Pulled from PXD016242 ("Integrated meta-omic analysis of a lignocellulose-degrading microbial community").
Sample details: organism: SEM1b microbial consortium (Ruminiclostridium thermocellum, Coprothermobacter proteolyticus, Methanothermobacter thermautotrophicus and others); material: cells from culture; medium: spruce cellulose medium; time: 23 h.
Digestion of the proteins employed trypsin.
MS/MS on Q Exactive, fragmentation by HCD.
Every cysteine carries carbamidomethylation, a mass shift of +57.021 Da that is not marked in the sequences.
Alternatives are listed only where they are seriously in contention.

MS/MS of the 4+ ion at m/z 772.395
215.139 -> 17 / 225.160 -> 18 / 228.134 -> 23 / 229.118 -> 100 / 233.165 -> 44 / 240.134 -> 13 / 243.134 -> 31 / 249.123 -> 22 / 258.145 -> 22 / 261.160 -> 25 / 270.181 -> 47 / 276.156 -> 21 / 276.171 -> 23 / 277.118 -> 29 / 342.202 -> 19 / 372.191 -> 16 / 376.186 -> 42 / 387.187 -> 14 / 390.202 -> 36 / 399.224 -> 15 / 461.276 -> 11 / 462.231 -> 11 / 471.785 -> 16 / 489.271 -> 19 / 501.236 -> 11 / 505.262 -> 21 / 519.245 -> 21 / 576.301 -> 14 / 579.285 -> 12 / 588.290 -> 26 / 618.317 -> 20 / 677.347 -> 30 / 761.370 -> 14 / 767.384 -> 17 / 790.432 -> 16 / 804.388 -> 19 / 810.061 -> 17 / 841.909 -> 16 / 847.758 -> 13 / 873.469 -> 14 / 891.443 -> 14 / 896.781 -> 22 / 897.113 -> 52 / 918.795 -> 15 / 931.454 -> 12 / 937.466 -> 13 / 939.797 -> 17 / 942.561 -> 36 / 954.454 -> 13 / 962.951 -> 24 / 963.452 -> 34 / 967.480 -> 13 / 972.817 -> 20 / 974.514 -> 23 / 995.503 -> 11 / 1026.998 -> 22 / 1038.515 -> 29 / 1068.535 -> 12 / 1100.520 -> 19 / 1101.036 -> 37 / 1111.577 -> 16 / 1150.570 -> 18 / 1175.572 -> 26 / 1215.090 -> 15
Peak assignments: {"y2 +EK": 276.16, "y4 +TQ": 505.26, "y5 +A": 576.30, "y6 +T": 677.35, "y7 +I": 790.43, "y8 +M[Oxidation]": 937.47, "y9 +T": 1038.52, "y10 +H": 1175.57, "y10++": 588.29, "y16++": 962.95, "y17++ +K": 1027.00, "y20+++ +EVF": 810.06, "y21+++ +I": 847.76, "y22+++ +F": 896.78, "y23+++ +E": 939.80, "y24+++ +V": 972.82, "b3 +GIV": 270.18, "b4 +E": 399.22, "y2-H2O": 258.15, "y3-NH3": 387.19, "y8-CH4SO": 873.47, "y9-CH4SO": 974.51, "y10-CH4SO": 1111.58, "y10-H2O++": 579.29, "b15-NH3++": 891.44, "internal IVE": 342.20, "internal EFI-H2O": 372.19, "internal VEF": 376.19, "internal EFI": 390.20, "internal IVEF": 489.27, "internal EFIE": 519.25, "y22+++ iso1": 897.11, "y16++ iso1": 963.45}
Peptide candidates:
1) GIVEFIEVFKNETEYLHTM[Oxidation]ITATQEK (high, 99%)
Bonds covered: 15 of 25
Protein: Serine protein kinase, PrkA (Cthe_1205, A3DEQ8)
Protein positions: 259-284
Precursor neutral mass: 3085.551 Da
Order not fixed by the main ion series: G1-I2, E7-F9, N11-L16, T23-Q24, E25-K26